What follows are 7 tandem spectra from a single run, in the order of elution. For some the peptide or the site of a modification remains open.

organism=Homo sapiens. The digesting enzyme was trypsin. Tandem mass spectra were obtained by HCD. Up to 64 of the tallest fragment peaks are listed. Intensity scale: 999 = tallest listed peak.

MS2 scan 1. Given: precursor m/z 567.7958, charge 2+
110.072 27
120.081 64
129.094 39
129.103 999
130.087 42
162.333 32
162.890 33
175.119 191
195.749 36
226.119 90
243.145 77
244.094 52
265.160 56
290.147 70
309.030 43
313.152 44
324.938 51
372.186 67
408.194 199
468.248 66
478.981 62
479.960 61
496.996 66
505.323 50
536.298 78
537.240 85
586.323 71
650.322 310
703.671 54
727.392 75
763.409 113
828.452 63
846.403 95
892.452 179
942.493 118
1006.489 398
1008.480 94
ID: KNEILEM[Oxidation]NK
Reliability: confident, 99%
Cleavages seen: 6 of 8
From protein: Keratin, type II cuticular Hb2 (KRT82, Q9NSB4)
Organism: Homo sapiens
Fragment ions: y1-18 at 129.103, y8 at 1006.489, y5 at 650.322, y3 at 408.194, y7 at 892.452, y8-64 at 942.493, y6 at 763.409, b2-17 at 226.119, y4 at 537.240, b2 at 243.145, b6 at 727.392, y5-64 at 586.323, b3 at 372.186, b4-17 at 468.248, y7-64 at 828.452, internal NE at 244.094, y1-17 at 130.087

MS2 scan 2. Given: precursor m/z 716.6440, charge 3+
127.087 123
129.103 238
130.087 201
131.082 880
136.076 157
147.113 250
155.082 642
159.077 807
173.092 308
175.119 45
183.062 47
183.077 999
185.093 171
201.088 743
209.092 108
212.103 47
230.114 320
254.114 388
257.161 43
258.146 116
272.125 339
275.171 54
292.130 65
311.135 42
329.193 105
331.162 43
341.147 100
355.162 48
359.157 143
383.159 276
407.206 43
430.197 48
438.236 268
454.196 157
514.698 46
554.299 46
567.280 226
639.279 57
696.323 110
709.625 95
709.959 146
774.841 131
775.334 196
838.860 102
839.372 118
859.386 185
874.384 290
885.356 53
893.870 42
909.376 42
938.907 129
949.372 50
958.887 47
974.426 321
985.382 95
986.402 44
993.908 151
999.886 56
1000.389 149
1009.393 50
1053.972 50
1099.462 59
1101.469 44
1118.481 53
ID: [Acetyl]-SAAEAQGMSREEYEEYQK
Reliability: confident, 99%
Cleavages seen: 11 of 17
From protein: Complexin-3 (CPLX3, Q8WVH0)
Organism: Homo sapiens
Fragment ions: b2-18 at 183.077, b2 at 201.088, b3-18 at 254.114, b3 at 272.125, y16^2 at 974.426, a2 at 173.092, y14^2 at 874.384, b4-18 at 383.159, y3 at 438.236, y1 at 147.113, y1-18 at 129.103, y4 at 567.280, y1-17 at 130.087, y6 at 859.386, b5-18 at 454.196, immonium Y at 136.076, y12^2 at 774.841, y15^2 at 938.907, y2-17 at 258.146, y5 at 696.323, y13^2 at 838.860, internal YQ at 292.130, y8-18 at 1099.462, b7-18 at 639.279, y2 at 275.171, y6^2 at 430.197, y2-18 at 257.161

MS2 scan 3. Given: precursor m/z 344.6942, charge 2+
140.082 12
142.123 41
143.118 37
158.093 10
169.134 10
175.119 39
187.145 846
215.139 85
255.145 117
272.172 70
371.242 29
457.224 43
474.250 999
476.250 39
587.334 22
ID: TLMAPR
Reliability: fairly confident, 95%
Cleavages seen: 4 of 5
From protein: Dual specificity protein phosphatase 14 (DUSP14, O95147)
Organism: Homo sapiens
Fragment ions: y4 at 474.250, a2 at 187.145, y2-17 at 255.145, b2 at 215.139, y2 at 272.172, y4-17 at 457.224, y1 at 175.119, y5 at 587.334, y1-17 at 158.093

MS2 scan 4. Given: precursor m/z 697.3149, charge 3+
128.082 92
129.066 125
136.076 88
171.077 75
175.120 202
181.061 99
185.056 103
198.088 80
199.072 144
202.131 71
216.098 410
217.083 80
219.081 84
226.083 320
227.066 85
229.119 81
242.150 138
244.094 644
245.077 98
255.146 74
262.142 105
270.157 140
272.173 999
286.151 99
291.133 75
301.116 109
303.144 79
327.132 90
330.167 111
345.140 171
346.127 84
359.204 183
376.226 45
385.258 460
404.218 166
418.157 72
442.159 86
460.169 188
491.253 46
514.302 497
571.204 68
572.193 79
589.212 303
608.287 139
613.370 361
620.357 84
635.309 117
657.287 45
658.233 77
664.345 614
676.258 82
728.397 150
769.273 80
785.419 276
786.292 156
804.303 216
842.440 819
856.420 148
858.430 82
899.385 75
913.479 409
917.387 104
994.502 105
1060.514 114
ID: NETDESQIQ[Deamidated]MAGGDVELPR
Reliability: fairly confident, 90%
Could also be: NETDESQIQMAGGDVELPR picked at isotope +1 - doubtful, 5%
Cleavages seen: 15 of 18
From protein: Complexin-3 (CPLX3, Q8WVH0)
Organism: Homo sapiens
Fragment ions (first sequence): y2 at 272.173, y8 at 842.440, b2 at 244.094, y4 at 514.302, y3 at 385.258, a2 at 216.098, y9 at 913.479, y5 at 613.370, b2-18 at 226.083, b5 at 589.212, y7 at 785.419, b7 at 804.303, y1 at 175.120, b4 at 460.169, b3 at 345.140, b7-18 at 786.292, y6 at 728.397, internal TD-18 at 199.072, internal QI at 242.150, internal AG at 129.066, y12-17^2 at 635.309, internal AGGD at 301.116, b8 at 917.387, internal DE at 245.077, b3-18 at 327.132, b4-18 at 442.159, b2-17 at 227.066, internal ETD at 346.127, internal VE at 229.119, internal TD at 217.083, b6-18 at 658.233, b8-18 at 899.385, y2-17 at 255.146, b5-18 at 571.204

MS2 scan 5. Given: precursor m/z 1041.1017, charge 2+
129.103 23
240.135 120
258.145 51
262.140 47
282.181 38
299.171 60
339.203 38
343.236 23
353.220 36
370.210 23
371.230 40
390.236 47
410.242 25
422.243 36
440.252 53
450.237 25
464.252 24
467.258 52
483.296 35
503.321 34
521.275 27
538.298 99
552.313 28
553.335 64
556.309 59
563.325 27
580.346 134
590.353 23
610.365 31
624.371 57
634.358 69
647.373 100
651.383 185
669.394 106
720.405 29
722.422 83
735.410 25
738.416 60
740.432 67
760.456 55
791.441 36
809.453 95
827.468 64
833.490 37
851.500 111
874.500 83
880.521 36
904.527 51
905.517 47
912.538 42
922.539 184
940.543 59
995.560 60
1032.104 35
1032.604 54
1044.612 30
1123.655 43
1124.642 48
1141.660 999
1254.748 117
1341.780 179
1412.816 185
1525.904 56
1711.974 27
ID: ASVLGQLASLPGLNLGSLKDK
Reliability: confident, 99%
Cleavages seen: 15 of 20
From protein: Complexin-3 (CPLX3, Q8WVH0)
Organism: Homo sapiens
Fragment ions: y11 at 1141.660, b7-18 at 651.383, y14 at 1412.816, b10-18 at 922.539, y13 at 1341.780, b3-18 at 240.135, y12 at 1254.748, b7 at 669.394, y6 at 647.373, b6-18 at 538.298, b9-18 at 809.453, b8-18 at 722.422, y8 at 874.500, b8 at 740.432, b9 at 827.468, internal LGQ at 299.171, b10 at 940.543, b6 at 556.309, y15 at 1525.904, y7 at 760.456, parent-18^2+i at 1032.604, b3 at 258.145, y11-17 at 1124.642, y2 at 262.140, y3 at 390.236, y11-18 at 1123.655, y18^2 at 912.538, b4 at 371.230, b4-18 at 353.220, parent-18^2 at 1032.104, y4 at 503.321, y10 at 1044.612, internal PGLNLG at 552.313, b5-18 at 410.242, a4 at 343.236, y5 at 590.353, y1-18 at 129.103, internal GQLA at 370.210

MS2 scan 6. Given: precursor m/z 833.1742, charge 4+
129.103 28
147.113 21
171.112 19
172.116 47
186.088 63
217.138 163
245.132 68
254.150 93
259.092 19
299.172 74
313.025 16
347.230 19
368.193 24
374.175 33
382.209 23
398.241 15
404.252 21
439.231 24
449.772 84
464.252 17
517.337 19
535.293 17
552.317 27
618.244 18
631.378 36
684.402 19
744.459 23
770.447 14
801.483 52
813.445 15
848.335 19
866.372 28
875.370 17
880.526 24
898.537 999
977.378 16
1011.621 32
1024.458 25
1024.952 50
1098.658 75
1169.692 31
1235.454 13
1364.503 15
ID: MIEEDTEEEEEKASVLGQLASLPGLNLGSLK
Reliability: confident, 99%
Cleavages seen: 20 of 30
From protein: Complexin-3 (CPLX3, Q8WVH0)
Organism: Homo sapiens
Fragment ions: y9 at 898.537, a2 at 217.138, y9^2 at 449.772, y11 at 1098.658, internal LGQ at 299.172, b2 at 245.132, internal GQ at 186.088, y8 at 801.483, b18^2+i at 1024.952, y6 at 631.378, b3 at 374.175, y10 at 1011.621, y12 at 1169.692, y1-18 at 129.103, b15-18^2 at 866.372, internal PGLNLG at 552.317, b18^2 at 1024.458, y9-18 at 880.526, y7 at 744.459, internal PGLN at 382.209, y4 at 404.252, y1 at 147.113, y3 at 347.230, y5 at 517.337, internal EE at 259.092, internal LG at 171.112, b7 at 848.335, b5 at 618.244, b15^2 at 875.370, b8 at 977.378, b11 at 1364.503, internal VLGQ at 398.241, b10 at 1235.454

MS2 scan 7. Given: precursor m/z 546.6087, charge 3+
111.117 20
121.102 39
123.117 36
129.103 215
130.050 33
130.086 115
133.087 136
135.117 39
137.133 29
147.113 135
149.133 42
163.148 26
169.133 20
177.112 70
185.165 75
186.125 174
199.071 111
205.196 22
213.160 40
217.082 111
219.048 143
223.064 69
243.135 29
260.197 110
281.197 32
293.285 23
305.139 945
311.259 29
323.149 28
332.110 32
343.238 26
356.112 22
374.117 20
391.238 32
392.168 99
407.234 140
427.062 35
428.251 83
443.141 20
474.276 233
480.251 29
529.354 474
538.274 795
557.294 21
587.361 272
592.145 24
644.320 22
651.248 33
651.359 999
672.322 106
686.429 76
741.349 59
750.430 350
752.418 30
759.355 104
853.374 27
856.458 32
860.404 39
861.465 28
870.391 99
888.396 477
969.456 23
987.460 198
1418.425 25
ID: GKIEEDSEVLMM[Oxidation]IK
Reliability: leaning, 70%
Could also be: GKIEEDSEVLM[Oxidation]MIK - doubtful, 25%
From protein: Protein CutA (CUTA, O60888)
Organism: Homo sapiens
Fragment ions (first sequence): y5 at 651.359, y4 at 538.274, b8 at 888.396, y6 at 750.430, y5-64 at 587.361, y4-64 at 474.276, y1-18 at 129.103, b9 at 987.460, b2 at 186.125, y3 at 407.234, y1 at 147.113, y1-17 at 130.086, internal SE at 217.082, internal SE-18 at 199.071, y2 at 260.197, b6 at 672.322, b7 at 759.355, b8-18 at 870.391, internal LMM[Oxidation] at 392.168, b4 at 428.251, y6-64 at 686.429, internal VL-28 at 185.165, b7-18 at 741.349, internal VL at 213.160, a8 at 860.404, internal EDS at 332.110, b3-18 at 281.197, internal IE at 243.135, y7-18 at 861.465, y3-64 at 343.238, b9-18 at 969.456, b5 at 557.294